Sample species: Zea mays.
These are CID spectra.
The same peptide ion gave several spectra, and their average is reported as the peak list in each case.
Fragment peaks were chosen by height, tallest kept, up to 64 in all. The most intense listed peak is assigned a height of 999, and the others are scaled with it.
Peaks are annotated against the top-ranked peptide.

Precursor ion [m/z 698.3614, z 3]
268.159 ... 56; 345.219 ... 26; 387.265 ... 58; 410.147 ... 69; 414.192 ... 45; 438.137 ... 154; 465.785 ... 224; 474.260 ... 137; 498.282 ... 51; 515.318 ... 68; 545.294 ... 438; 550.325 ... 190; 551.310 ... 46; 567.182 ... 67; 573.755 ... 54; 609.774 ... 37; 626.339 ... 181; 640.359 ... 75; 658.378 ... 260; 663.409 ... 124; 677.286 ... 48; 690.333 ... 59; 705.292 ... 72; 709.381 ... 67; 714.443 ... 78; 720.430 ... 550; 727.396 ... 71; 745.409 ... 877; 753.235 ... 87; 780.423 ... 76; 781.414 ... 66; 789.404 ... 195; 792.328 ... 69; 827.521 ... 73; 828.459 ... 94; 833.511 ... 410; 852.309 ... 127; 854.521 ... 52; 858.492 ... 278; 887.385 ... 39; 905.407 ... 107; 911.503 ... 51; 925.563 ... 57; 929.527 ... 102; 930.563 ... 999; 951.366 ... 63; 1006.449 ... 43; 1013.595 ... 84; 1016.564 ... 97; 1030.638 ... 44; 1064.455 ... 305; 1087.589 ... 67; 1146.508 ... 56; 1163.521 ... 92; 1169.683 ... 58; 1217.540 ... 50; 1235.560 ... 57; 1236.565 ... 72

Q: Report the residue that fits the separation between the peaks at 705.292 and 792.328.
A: The observed gap, 87.036, agrees with the residue mass of serine (S), 87.032.

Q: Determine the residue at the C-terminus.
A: R, that is, arginine.

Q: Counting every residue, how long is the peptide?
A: Residue count: 21.

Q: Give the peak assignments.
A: {"345.219": "y3 +VAR", "474.260": "y4 +E", "545.294": "y5 +A", "658.378": "y6 +I", "745.409": "y7 +S", "858.492": "y8 +I", "929.527": "y9 +A", "1016.564": "y10 +S", "1087.589": "y11 +A", "828.459": "y17^2", "438.137": "b4", "705.292": "b7 +PGL", "792.328": "b8 +S", "905.407": "b9 +L", "1006.449": "b10 +T", "1235.560": "b13 +ASA", "727.396": "y7-H2O", "1146.508": "b12-H2O", "1217.540": "b13-H2O", "410.147": "a4", "268.159": "int(PGL)", "1236.565": "b13 iso1"}

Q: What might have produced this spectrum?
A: GYGC(cam)PGLSLTASAISIAEVAR, very high, 99%

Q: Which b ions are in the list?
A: b4, b7, b8, b9, b10 and b13.

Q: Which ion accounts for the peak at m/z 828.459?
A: The ion observed at m/z 828.459 is y17^2. It represents the last 17 residues (PGLSLTASAISIAEVAR), charge 2+.

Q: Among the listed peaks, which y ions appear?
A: y3, y4, y5, y6, y7, y8, y9, y10, y11 and y17.